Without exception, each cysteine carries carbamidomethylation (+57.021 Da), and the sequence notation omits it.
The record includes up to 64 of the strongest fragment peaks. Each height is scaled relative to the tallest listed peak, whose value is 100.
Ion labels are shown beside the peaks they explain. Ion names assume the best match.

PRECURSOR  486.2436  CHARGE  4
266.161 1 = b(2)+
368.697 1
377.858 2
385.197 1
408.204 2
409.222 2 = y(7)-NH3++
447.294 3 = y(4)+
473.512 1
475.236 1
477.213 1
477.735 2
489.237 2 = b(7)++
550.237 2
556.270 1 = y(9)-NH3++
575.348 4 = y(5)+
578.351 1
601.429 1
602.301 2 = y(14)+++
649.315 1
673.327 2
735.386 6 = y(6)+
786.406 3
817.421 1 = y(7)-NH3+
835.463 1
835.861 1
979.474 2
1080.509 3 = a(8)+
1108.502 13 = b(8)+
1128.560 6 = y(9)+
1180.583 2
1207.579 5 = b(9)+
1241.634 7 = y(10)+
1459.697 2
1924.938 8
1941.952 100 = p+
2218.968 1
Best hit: HKQCFLYMVCQTAKK [99%]
PTMs: only the fixed ones
Elemental formula: C85H136N24O22S3
Bonds covered: 9 of 14
Source protein: Glycine N-acyltransferase-like protein Keg1 (Keg1, Q9DCY0)
Location: 127-141
Measured neutral mass: 1940.945 Da
Stretches of unproven order: Q3-F5, T12-K15

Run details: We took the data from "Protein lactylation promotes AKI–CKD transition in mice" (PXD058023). Source organism: Mus musculus. Sample details: material: kidney. The protease used was trypsin. MS/MS acquired on timsTOF Pro. Multiply charged fragments may be listed at their singly charged m/z, since the data were charge-deconvoluted.